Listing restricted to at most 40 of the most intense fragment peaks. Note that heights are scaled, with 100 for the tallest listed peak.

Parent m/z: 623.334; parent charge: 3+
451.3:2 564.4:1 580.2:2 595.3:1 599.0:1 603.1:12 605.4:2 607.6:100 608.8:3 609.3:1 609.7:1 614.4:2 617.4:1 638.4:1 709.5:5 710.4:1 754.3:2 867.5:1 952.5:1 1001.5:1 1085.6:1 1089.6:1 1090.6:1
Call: (+304.21)-GYIAYELNSLQHR
Posterior probability: 0.85
Close rivals: none close
Modifications: a TMTpro tag on the N-terminus; Monoisotopic mass: 1866.9913 Da; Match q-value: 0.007; Protein's organism: Homo sapiens; Neutral mass: 1866.980 Da; Residues the ladder does not order: G1-A4, Y5-E6, L7-R13
Annotation: b4 at 709.5; b4 M+1 at 710.4; y7 at 867.5; b6 at 1001.5

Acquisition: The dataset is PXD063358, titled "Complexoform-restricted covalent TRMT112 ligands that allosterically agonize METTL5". Species sampled: Homo sapiens. The digestion used trypsin. Fragmentation: CID. The fragment scans are low resolution (about ±0.5 m/z).